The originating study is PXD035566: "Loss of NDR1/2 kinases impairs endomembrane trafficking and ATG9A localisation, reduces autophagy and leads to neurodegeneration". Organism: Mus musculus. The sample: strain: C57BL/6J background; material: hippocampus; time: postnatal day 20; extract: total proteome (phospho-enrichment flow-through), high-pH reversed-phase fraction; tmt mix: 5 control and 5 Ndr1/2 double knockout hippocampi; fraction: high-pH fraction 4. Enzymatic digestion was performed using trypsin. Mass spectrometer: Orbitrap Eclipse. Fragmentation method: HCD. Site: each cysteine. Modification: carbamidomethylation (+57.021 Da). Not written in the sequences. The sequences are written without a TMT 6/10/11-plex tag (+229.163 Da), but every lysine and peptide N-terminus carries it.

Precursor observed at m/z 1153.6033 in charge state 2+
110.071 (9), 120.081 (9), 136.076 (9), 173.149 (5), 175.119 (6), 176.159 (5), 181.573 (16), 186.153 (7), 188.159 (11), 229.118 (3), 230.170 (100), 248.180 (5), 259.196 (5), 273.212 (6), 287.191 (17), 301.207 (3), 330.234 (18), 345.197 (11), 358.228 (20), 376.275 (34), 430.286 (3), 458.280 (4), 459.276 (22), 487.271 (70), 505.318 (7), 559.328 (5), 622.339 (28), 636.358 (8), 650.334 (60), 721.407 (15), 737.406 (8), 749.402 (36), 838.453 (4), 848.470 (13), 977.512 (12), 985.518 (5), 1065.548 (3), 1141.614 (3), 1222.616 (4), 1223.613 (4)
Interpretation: GAEYVVESTGVFTTMEK
Posterior probability: 0.99
Modifications: only the fixed ones
Molecular formula: C97[13C]8H166N20[15N]2O33S
Calculated mass: 2305.1917 Da
Error: +0.1 ppm
Explained intensity: 84%
Backbone bonds with an ion: 15 of 16
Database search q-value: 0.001
Observed mass: 2305.192 Da
Termini: one end was not made by the enzyme
Order not shown by the fragments: S8-T9
Explained peaks: 120.08 imm F, 136.08 imm Y, 229.12 int(VE), 230.17 cleaved tag, 259.20 a1+, 287.19 b1+, 330.23 a2+, 358.23 b2+, 376.28 y1+, 459.28 a3+, 487.27 b3+, 505.32 y2+, 622.34 a4+, 636.36 y3+, 650.33 b4+, 721.41 a5+, 737.41 y4+, 749.40 b5+, 838.45 y5+, 848.47 b6+, 977.51 b7+, 985.52 y6+, 1141.61 y8+, 1222.62 b10+, 1223.61 b10+ 13C